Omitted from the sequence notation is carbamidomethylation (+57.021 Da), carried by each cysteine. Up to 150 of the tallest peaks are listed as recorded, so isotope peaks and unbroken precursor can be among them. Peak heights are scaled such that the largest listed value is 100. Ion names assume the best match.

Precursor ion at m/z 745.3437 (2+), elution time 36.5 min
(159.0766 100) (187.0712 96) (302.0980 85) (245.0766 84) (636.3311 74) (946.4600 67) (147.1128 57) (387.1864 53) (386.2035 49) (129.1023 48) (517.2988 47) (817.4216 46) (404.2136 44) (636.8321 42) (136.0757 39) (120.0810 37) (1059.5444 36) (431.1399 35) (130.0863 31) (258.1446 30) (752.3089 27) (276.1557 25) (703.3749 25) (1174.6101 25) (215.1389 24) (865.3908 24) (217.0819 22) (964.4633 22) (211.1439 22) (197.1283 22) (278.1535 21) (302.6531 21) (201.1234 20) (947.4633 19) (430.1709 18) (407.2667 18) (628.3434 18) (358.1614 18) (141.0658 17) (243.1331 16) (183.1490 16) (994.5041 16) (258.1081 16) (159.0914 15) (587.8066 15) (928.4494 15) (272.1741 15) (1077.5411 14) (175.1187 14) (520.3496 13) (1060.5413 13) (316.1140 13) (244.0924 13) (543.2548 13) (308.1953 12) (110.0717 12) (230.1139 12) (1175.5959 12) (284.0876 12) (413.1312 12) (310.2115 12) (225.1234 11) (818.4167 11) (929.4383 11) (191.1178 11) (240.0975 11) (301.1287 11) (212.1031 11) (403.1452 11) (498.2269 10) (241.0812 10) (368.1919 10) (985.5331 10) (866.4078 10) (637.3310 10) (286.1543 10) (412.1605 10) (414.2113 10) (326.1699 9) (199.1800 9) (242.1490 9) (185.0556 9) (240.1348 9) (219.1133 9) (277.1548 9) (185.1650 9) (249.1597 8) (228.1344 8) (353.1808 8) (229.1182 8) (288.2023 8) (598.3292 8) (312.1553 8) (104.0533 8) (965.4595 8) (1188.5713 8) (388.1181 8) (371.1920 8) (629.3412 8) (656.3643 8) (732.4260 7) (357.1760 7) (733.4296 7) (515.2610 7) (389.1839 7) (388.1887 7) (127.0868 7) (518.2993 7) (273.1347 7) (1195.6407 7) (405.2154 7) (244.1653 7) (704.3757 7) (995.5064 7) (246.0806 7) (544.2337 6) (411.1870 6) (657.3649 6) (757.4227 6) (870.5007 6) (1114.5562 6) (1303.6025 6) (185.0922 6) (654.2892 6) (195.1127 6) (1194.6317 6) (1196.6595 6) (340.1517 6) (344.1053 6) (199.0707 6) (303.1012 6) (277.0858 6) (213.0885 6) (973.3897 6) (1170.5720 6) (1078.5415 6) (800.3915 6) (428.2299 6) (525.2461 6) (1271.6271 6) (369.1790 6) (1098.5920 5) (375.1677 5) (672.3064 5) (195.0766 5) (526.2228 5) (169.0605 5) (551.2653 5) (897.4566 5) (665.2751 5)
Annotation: 147.1128 (y1); 276.1557 (y2); 404.2136 (y3); 517.2988 (y4); 703.3749 (y5); 817.4216 (y6); 946.4600 (y7); 1059.5444 (y8); 1303.6025 (y10); 187.0712 (b2); 302.0980 (b3); 431.1399 (b4); 973.3897 (b8); 129.1023 (y1-H2O); 130.0863 (y1-NH3); 258.1446 (y2-H2O); 386.2035 (y3-H2O); 387.1864 (y3-NH3); 800.3915 (y6-NH3); 928.4494 (y7-H2O); 929.4383 (y7-NH3); 1170.5720 (y9-H2O); 169.0605 (b2-H2O); 284.0876 (b3-H2O); 413.1312 (b4-H2O); 159.0766 (a2); 403.1452 (a4); 215.1389 (EL-CO internal); 217.0819 (DE-CO internal); 225.1234 (EL-H2O internal); 230.1139 (QE-CO internal); 240.0975 (QE-H2O internal); 242.1490 (IQ internal); 243.1331 (EL internal); 244.0924 (EN internal); 245.0766 (DE internal); 258.1081 (QE internal); 273.1347 (NW-CO internal); 301.1287 (NW internal); 316.1140 (ADE internal); 340.1517 (DEL-H2O internal); 353.1808 (IQE-H2O internal); 357.1760 (LEN internal); 358.1614 (DEL internal); 371.1920 (IQE internal); 412.1605 (ENW-H2O internal); 414.2113 (NWI internal); 428.2299 (WIQ internal); 430.1709 (ENW internal); 543.2548 (LENW internal); 159.0914 (Imm-W); 246.0806 (DE internal isotope); 303.1012 (b3 isotope); 388.1887 (y3-NH3 isotope); 405.2154 (y3 isotope); 518.2993 (y4 isotope); 704.3757 (y5 isotope); 947.4633 (y7 isotope); 1060.5413 (y8 isotope)
Proposed peptide: DADELENWIQEK
Confidence: firm, 99%
Modifications: none; Chemical formula: C64H96N16O25; Calculated monoisotopic mass: 1488.6733 Da; Precursor error: -0.3 ppm; Explained intensity: 57%; Cleavages seen: 10 of 11; Organism: Echinococcus multilocularis; Observed mass: 1488.673 Da
Likely co-fragmented peptide: FAPPLVISEEEMK (2+, m/z 745.38): 219.1133 (b2); 278.1535 (y2); 752.3089 (y6); 865.3908 (y7); 964.4633 (y8); 1077.5411 (y9)

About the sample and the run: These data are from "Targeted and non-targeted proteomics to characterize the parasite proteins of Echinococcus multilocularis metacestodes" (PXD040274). Material from Echinococcus multilocularis was analysed. Sample conditions: material: metacestode vesicle tissue; method: nanoLC C18, Q Exactive, data-dependent label-free. Protease: trypsin. The technique used to fragment the peptides was HCD.